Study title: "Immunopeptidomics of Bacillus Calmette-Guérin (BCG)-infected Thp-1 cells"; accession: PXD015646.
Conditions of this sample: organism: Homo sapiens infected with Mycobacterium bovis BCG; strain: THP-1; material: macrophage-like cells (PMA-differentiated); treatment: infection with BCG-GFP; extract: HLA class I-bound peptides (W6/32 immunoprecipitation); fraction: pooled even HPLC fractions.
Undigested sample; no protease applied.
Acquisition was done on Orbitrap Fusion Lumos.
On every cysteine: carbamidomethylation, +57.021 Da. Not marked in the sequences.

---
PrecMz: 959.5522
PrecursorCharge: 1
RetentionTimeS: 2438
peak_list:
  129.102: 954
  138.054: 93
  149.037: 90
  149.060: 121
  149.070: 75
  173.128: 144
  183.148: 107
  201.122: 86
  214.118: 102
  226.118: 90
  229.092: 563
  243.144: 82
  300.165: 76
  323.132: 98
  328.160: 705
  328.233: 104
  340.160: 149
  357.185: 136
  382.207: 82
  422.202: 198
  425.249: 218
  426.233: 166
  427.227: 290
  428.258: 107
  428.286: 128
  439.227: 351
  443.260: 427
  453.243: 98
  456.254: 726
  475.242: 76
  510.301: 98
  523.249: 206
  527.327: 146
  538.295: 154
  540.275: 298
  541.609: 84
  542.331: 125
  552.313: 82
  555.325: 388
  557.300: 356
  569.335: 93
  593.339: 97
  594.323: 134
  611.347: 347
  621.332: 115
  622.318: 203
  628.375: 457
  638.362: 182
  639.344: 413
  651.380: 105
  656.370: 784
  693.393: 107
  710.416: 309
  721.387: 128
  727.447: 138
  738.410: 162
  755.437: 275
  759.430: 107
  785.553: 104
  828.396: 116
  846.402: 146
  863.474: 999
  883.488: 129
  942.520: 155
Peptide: SLKNNVVSV
Probability: 0.99
Modified residues: none; Elemental formula: C41H74N12O14; Calculated monoisotopic mass: 958.5447 Da; Share of listed intensity explained: 43%; Cleavages seen: 5 of 8; Precursor neutral mass: 958.545 Da
Peaks accounted for: 656.370 b6, 456.254 internal KNNV, 328.160 internal NNV, 628.375 a6, 443.260 b4, 639.344 b6-NH3, 557.300 b5, 540.275 b5-NH3, 427.227 internal NNVV, 755.437 b7, 425.249 b4-H2O, 638.362 b6-H2O, 426.233 b4-NH3, 738.410 b7-NH3, 942.520 prec-NH3, 173.128 a2, 727.447 a7, 357.185 internal KNN, 759.430 y7, 201.122 b2